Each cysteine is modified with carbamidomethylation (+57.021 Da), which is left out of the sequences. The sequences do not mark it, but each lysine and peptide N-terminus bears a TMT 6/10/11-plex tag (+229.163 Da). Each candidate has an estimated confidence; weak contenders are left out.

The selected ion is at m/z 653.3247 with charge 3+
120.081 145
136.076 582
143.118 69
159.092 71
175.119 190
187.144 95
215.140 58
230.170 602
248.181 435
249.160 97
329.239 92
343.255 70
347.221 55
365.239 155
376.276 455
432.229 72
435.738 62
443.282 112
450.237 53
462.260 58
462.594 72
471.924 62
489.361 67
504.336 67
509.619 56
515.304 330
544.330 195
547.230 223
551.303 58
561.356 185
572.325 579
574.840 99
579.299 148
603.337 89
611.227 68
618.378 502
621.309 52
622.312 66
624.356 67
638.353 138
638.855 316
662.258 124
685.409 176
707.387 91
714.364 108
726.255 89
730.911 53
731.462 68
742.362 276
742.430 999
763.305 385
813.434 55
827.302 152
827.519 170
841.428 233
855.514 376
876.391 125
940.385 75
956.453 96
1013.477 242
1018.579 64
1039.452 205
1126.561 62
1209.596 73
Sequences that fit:
1) VNEIGIYLTDCM[Oxidation]ER (0.99)
Mods: oxidation on M12
Molecular formula: C80[13C]4H137N20[15N]O28S2
Calculated mass: 1956.9488 Da
Explained intensity: 50%
Bonds covered: 11 of 13
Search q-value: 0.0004
Organism: Homo sapiens
Precursor neutral mass: 1956.952 Da
Assigned peaks:
m/z 136.076: imm Y
m/z 175.119: y1
m/z 230.170: cleaved tag
m/z 329.239: b1
m/z 443.282: b2
m/z 544.330: a3
m/z 547.230: y4-CH4SO
m/z 572.325: b3
m/z 611.227: y4
m/z 662.258: y5-CH4SO
m/z 685.409: b4
m/z 726.255: y5
m/z 742.430: b5
m/z 763.305: y6-CH4SO
m/z 827.302: y6
m/z 827.519: a6
m/z 855.514: b6
m/z 876.391: y7-CH4SO
m/z 940.385: y7
m/z 1018.579: b7
m/z 1039.452: y8-CH4SO

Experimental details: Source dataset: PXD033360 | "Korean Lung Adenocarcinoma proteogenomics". Biological source: Homo sapiens. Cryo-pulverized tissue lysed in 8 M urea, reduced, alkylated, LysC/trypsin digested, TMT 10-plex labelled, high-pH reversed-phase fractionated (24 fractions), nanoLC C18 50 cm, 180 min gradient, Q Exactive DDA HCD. Conditions of this sample: material: lung tissue; clinical group: never-smoker lung adenocarcinoma without EGFR or ALK alteration; extract: tryptic peptides, high-pH reversed-phase fraction, global proteome; fraction: 14. The proteins underwent trypsin digestion. Instrument = Q Exactive; fragmentation = HCD.